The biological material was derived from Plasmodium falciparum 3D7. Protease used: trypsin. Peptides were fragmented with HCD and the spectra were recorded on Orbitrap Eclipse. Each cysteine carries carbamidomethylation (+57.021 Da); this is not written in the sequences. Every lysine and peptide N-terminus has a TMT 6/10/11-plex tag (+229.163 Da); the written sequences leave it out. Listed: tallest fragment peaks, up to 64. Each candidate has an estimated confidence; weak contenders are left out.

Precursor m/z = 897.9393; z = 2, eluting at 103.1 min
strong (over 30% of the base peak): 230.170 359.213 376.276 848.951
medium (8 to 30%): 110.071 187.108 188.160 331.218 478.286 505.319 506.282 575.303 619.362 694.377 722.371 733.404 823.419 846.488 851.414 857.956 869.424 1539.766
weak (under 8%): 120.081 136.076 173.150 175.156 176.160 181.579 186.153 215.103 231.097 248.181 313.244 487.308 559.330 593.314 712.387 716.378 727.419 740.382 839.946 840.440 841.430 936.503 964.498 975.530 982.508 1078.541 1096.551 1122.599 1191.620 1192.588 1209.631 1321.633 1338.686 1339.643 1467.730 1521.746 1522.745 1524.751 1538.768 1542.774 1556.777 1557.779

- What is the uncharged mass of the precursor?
  It is 1793.864 Da, since (m/z − 1.00728) × 2 gives that value.

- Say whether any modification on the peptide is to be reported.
  Yes, it has phosphorylation on S3.

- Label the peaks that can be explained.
  y1 = 376.276; y2 = 505.319; y3 = 619.362; y4 = 733.404; y5 = 846.488; y6 = 975.530; y7 = 1122.599; b1 = 359.213; b2 = 506.282; y2-H2O = 487.308; y4-NH3 = 716.378; y8-H3PO4 = 1191.620; y9-H3PO4 = 1338.686; b3-H3PO4 = 575.303; b4-H3PO4 = 722.371; b5-H3PO4 = 851.414; b6-H3PO4 = 964.498; b7-H3PO4 = 1078.541; b8-H3PO4 = 1192.588; b9-H3PO4 = 1321.633; a1 = 331.218; a2 = 478.286; parent-H3PO4²⁺ = 848.951; immonium F = 120.081; tag ion = 230.170

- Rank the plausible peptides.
  EFS[+79.9663]FEINNEK
Assignment confidence: almost certain

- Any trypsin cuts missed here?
  No site was missed.